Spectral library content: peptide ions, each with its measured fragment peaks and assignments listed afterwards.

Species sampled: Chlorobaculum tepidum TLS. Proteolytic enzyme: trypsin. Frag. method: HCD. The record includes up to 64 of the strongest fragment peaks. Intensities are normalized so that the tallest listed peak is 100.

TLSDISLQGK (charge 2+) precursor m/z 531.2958
<peaks>
(185.129, 1.59)
(186.124, 1.09) <y2-H2O>
(187.144, 100.00) <a2>
(197.129, 1.41) <b2-H2O>
(201.124, 4.29) <int(LS)>
(203.067, 1.68) <int(SD)>
(204.135, 8.01) <y2>
(215.139, 20.07) <b2>
(234.145, 4.04)
(242.150, 1.36) <int(LQ)>
(244.166, 1.05)
(270.146, 1.43)
(298.140, 1.64) <int(LSD-H2O)>
(302.172, 1.62) <b3>
(314.183, 4.45) <y3-H2O>
(315.167, 6.48) <y3-NH3>
(316.151, 4.93) <int(LSD)>
(329.182, 2.40) <int(SLQ)>
(332.193, 10.00) <y3>
(347.229, 2.82)
(385.173, 6.55)
(399.188, 2.54) <b4-H2O>
(403.184, 3.84) <int(SDIS)>
(411.225, 1.05)
(417.199, 2.24) <b4>
(445.278, 5.45) <y4>
(474.270, 2.17)
(498.256, 4.64)
(515.282, 1.22) <y5-NH3>
(516.267, 2.06)
(522.291, 2.44) <precursor-H2O++>
(580.309, 1.67)
(644.325, 1.88)
(645.394, 12.13) <y6>
(679.377, 1.04)
(701.352, 1.21)
(760.420, 8.80) <y7>
(829.442, 3.12) <y8-H2O>
(830.427, 2.28) <y8-NH3>
(847.452, 67.09) <y8>
(857.438, 1.06)
(860.403, 1.42)
(960.534, 1.41) <y9>
</peaks>
Reliability: 99%

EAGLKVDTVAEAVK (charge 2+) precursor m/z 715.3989
<peaks>
(183.077, 34.44) <b2-H2O>
(201.087, 48.47) <b2>
(212.103, 32.06)
(228.171, 7.50) <y2-H2O>
(240.098, 11.44) <b3-H2O>
(240.135, 12.02)
(242.187, 8.12) <int(LK)>
(244.166, 7.29)
(246.181, 45.80) <y2>
(258.109, 74.45) <b3>
(272.124, 13.41) <int(AEA)>
(298.140, 8.69) <int(VDT-H2O)>
(316.151, 8.44) <int(VDT)>
(317.219, 40.08) <y3>
(325.187, 25.34)
(343.198, 33.81) <a4>
(353.183, 9.99) <b4-H2O>
(371.193, 25.63) <b4>
(387.188, 9.64) <int(DTVA)>
(387.272, 6.38)
(398.276, 7.06) <int(GLKV)>
(408.225, 8.27)
(428.251, 8.22) <y4-H2O>
(446.262, 15.97) <y4>
(448.247, 8.57) <b9-H2O++>
(457.254, 6.14) <b9++>
(483.767, 9.52) <b10-H2O++>
(492.773, 10.93) <b10++>
(499.290, 7.35) <b5>
(516.231, 13.06)
(517.299, 24.75) <y5>
(530.307, 19.38) <y10++>
(543.315, 6.46)
(557.294, 11.12) <b11++>
(580.347, 17.13) <b6-H2O>
(587.269, 17.02)
(598.357, 19.85) <b6>
(614.352, 10.20)
(615.359, 12.92) <y12++>
(615.861, 17.02) <y12++ isotope>
(650.879, 13.16) <y13++>
(651.381, 14.52) <y13++ isotope>
(668.326, 7.11)
(686.336, 11.58)
(695.375, 7.91) <b7-H2O>
(706.394, 48.84) <precursor-H2O++>
(713.385, 11.89) <b7>
(743.393, 9.50)
(778.412, 7.26)
(796.419, 19.07) <b8-H2O>
(814.432, 36.26) <b8>
(832.442, 69.57) <y8>
(877.477, 6.28)
(895.487, 17.45) <b9-H2O>
(913.500, 48.59) <b9>
(931.510, 100.00) <y9>
(966.525, 14.51) <b10-H2O>
(984.537, 27.69) <b10>
(1059.605, 49.41) <y10>
(1095.564, 8.09) <b11-H2O>
(1113.581, 17.41) <b11>
(1166.605, 8.43) <b12-H2O>
(1184.615, 21.01) <b12>
(1283.689, 5.98) <b13>
</peaks>
Reliability: 99%

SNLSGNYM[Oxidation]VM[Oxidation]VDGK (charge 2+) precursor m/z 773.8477
<peaks>
(183.113, 4.61) <int(LS-H2O)>
(184.072, 2.18) <b2-H2O>
(185.056, 12.46) <b2-NH3>
(186.124, 2.84) <y2-H2O>
(200.140, 2.76) <int(NL-CO)>
(201.123, 5.44) <int(LS)>
(202.082, 100.00) <b2>
(204.134, 27.17) <y2>
(219.116, 2.38) <int(M[Oxidation]V-CO)>
(228.134, 2.54) <int(NL)>
(230.081, 2.07)
(247.111, 5.74) <int(M[Oxidation]V)>
(270.145, 10.16)
(280.130, 3.42)
(287.172, 3.02) <a3>
(297.157, 2.46) <b3-H2O>
(298.140, 8.86) <b3-NH3>
(301.152, 3.31) <y3-H2O>
(311.106, 3.00) <int(YM[Oxidation])>
(315.167, 12.99) <b3>
(319.162, 22.17) <y3>
(330.150, 3.38)
(335.136, 2.57) <int(GNY)>
(339.166, 2.71)
(357.178, 3.06)
(362.141, 2.14) <int(M[Oxidation]VD)>
(367.162, 2.44)
(373.150, 2.07)
(385.173, 5.03) <b4-NH3>
(394.148, 3.63) <int(M[Oxidation]VM[Oxidation])>
(400.220, 2.21) <y4-H2O>
(418.231, 11.18) <y4>
(465.145, 2.49)
(493.214, 2.83) <int(M[Oxidation]VM[Oxidation]V)>
(501.268, 15.06) <y5-CH4SO>
(505.206, 3.16)
(521.202, 2.47)
(539.211, 3.86)
(547.256, 2.14) <y5-H2O>
(552.176, 2.51)
(565.267, 15.37) <y5>
(569.205, 3.24)
(600.338, 8.89) <y6-CH4SO>
(664.275, 2.59)
(664.336, 11.33) <y6>
(683.375, 4.97)
(719.303, 2.13) <b7-NH3>
(737.338, 2.39)
(747.373, 9.06) <y7-CH4SO>
(766.039, 2.36)
(811.372, 7.55) <y7>
(846.438, 4.35)
(910.436, 9.70) <y8-CH4SO>
(966.417, 2.22)
(974.435, 4.76) <y8>
(1017.504, 7.40)
(1024.482, 3.20) <y9-CH4SO>
(1081.503, 11.77) <y10-CH4SO>
(1104.537, 9.09)
(1145.495, 3.57) <y10>
(1146.503, 5.32)
(1168.535, 15.05) <y11-CH4SO>
(1232.536, 5.00) <y11>
(1282.634, 2.17)
</peaks>
Reliability: 99%